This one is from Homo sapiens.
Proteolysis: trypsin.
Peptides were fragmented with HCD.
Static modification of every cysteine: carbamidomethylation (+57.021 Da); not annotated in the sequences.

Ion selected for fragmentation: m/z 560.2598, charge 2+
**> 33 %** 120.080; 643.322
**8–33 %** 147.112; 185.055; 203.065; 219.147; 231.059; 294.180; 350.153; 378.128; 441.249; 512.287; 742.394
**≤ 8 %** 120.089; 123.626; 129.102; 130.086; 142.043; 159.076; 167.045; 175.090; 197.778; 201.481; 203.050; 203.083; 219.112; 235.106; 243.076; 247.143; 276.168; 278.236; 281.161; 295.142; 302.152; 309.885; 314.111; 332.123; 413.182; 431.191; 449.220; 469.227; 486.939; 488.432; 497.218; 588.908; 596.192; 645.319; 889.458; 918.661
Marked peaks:
y1+: 147.112
y2+: 294.180
y3+: 441.249
y4+: 512.287
y5+: 643.322
y6+: 742.394
y7+: 889.458
b2+: 231.059
b3+: 378.128
y1-H2O+: 129.102
y1-NH3+: 130.086
y2-H2O+: 276.168
a2+: 203.065
internal-MA-CO: 175.090
internal-MA: 203.083
internal-AF: 219.112
internal-FV-CO: 219.147
internal-FV: 247.143
internal-FF: 295.142
internal-VMA: 302.152
internal-MAF: 350.153
internal-FVMA: 449.220
internal-MAFF: 497.218
imm. F: 120.080
Best candidate: DDFVMAFFK
Est. probability: 99%
Chemical formula: C54H74N10O14S
Precursor error: -5.0 ppm
Intensity explained: 81%
Cleavages seen: 7 of 8
Source protein: Cilia- and flagella-associated protein 300 (CFAP300, Q9BRQ4)
Protein positions: 60-68
Measured neutral mass: 1118.505 Da
Residues the ladder does not order: none